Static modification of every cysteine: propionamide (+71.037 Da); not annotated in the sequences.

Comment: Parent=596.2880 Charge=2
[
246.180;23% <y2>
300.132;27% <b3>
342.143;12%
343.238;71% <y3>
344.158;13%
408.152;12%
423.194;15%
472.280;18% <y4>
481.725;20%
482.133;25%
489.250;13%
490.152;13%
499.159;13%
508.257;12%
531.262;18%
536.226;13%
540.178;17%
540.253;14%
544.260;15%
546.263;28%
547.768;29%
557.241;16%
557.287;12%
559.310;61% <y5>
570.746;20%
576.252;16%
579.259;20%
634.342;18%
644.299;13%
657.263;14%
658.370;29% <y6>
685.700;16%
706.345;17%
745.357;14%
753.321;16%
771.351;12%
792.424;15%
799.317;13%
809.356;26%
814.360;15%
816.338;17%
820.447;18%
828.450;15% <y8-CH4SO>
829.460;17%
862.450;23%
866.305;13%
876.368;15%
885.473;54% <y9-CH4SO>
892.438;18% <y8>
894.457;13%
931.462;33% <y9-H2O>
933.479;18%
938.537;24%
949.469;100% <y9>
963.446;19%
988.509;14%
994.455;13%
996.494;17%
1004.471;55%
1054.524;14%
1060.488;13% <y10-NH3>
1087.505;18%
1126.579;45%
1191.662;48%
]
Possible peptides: {"NQGSM[Oxidation]VSEPVK": "99%"}
Modifications: oxidation on M5
Formula: C48H82N14O19S
Theoretical neutral mass: 1190.5601 Da
Precursor error: +1.1 ppm
Share of listed intensity explained: 33%
Backbone bonds with an ion: 7 of 10
Source protein: Microtubule-associated protein 6 (MAP6, Q96JE9)
Protein positions: 660-670
Organism: Homo sapiens
Order not shown by the fragments: N1-Q2, S4-M5, V10-K11

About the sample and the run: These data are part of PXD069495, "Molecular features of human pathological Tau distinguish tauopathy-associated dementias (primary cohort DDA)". The sample was sourced from Homo sapiens. Sample details: material: cerebral cortex; clinical group: chronic traumatic encephalopathy; extract: sarkosyl-insoluble fraction. Protein digestion was performed with trypsin. These spectra were measured on timsTOF Pro.